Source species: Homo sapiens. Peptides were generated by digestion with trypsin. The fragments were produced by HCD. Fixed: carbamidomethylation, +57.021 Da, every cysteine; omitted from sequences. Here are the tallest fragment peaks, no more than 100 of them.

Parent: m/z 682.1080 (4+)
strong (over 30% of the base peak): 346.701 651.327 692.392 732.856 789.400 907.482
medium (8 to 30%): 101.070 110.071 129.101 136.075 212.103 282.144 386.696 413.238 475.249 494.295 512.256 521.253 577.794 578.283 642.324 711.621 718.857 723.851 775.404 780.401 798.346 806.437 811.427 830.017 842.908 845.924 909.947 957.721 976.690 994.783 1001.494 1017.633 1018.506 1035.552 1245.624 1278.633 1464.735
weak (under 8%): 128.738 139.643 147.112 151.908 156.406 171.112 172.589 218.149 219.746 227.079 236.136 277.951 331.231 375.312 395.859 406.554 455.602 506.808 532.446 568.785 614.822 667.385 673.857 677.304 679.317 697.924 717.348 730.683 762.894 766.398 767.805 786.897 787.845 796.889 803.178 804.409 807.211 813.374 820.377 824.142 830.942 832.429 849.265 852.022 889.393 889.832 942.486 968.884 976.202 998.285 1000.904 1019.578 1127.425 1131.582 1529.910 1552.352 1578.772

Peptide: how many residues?
Residue count: 22.

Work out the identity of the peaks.
ion	m/z
imm Q	101.070
imm H	110.071
y1-H2O	129.101
imm Y	136.075
y1	147.112
int. NP	212.103
y2	218.149
b2-H2O	282.144
y3	331.231
y6++	346.701
b3	413.238
y4	494.295
b8++	521.253
b9-H2O++	568.785
b9++	577.794
b10-H2O++	642.324
b10++	651.327
y6	692.392
b11-H2O++	723.851
b11++	732.856
b12-H2O++	780.401
b12++	789.400
y7	806.437
y8	907.482
y9-NH3	1018.506
y9	1035.552
b20-H2O++	1245.624

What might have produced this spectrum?
(+42.01)-EKLEAYQHLFYLLQTNPTYLAK (0.99)